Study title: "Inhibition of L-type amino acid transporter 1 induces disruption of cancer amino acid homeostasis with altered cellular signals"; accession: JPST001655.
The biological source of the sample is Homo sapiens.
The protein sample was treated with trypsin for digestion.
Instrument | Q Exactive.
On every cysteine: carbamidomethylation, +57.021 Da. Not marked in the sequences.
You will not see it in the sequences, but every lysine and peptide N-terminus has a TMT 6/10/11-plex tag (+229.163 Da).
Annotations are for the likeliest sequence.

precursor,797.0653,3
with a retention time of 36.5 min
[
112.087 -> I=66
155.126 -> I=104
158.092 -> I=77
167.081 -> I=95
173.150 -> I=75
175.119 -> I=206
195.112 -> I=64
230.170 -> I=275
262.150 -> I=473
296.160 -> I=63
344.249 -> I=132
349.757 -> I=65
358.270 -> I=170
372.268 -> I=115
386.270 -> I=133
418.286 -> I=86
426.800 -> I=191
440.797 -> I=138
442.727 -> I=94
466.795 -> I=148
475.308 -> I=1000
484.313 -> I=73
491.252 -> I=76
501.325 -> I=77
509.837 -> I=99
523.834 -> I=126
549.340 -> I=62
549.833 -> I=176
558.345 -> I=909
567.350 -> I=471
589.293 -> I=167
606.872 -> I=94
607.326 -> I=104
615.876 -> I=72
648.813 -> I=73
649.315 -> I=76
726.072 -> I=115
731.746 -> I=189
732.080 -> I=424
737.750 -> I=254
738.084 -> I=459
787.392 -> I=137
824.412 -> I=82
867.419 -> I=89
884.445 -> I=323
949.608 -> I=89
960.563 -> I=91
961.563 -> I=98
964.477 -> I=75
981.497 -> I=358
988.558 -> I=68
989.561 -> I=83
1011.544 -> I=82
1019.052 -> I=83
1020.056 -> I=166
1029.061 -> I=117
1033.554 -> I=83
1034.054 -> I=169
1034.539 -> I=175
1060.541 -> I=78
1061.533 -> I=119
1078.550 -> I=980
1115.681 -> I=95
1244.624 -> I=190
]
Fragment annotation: 475.31: b4-98^2, 1078.55: y10, 262.15: y2, 981.50: y9, 884.45: y8, 230.17: tag ion, 175.12: y1, 1244.62: y12-98, 589.29: y5, 440.80: b3^2, 787.39: y7, 386.27: b1, 523.83: b5-98^2, 1061.53: y10-17, 372.27: b2^2, 442.73: y8^2, 867.42: y8-17, 949.61: b4-98, 1060.54: y10-18, 158.09: y1-17, 491.25: y9^2, 964.48: y9-17, 112.09: R-17 immonium, 195.11: PP internal, 296.16: PPT internal
Plausible peptides:
1. RKHS(+79.97)PS(+79.97)PPPPTPTESR, probability 99%
Elemental formula: C92[13C]8H165N27[15N]2O34P2; Theoretical neutral mass: 2388.1758 Da; Precursor mass error: -0.7 ppm; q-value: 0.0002; From protein: SWI/SNF complex subunit SMARCC1 (SMARCC1, Q92922); Protein positions: 325-340; Species: Homo sapiens; Stretches of unproven order: S4-S6, P10-T11, P12-E14